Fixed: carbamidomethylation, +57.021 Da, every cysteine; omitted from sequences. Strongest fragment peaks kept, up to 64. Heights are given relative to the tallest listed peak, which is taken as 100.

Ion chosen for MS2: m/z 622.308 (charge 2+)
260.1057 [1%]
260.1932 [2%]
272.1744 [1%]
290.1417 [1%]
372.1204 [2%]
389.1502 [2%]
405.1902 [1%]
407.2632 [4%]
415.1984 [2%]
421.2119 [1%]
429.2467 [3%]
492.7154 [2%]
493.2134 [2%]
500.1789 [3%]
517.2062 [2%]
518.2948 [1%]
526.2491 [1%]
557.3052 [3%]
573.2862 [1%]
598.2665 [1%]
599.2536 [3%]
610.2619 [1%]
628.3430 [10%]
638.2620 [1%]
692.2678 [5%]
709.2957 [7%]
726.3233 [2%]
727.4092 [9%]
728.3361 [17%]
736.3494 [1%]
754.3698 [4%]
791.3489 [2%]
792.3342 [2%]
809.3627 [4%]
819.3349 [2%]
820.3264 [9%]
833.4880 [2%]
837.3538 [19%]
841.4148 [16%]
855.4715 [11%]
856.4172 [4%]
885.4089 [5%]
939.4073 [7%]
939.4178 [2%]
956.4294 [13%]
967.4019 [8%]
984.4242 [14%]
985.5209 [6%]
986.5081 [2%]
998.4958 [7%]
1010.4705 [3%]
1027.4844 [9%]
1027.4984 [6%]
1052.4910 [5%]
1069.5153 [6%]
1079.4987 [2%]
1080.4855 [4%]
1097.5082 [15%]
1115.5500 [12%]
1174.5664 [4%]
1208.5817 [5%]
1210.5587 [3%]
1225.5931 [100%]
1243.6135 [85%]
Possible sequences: unidentified

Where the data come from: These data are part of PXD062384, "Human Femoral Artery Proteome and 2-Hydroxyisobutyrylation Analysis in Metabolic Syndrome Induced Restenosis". Origin (species): Homo sapiens. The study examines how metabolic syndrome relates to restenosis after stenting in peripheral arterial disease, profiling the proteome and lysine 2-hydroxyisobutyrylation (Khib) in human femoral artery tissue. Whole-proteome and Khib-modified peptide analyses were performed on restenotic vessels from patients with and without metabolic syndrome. Tissue ground in liquid nitrogen, lysed in Triton X-100 buffer with protease inhibitors, acetone precipitated, trypsin digested, reduced and alkylated, desalted on Strata X SPE; Khib peptide enrichment for the modification analysis; timsTOF Pro LC-MS/MS. The digesting enzyme was trypsin. Measurements were performed with timsTOF Pro as the instrument. The software merged each recognised isotope cluster into one peak at charge 1.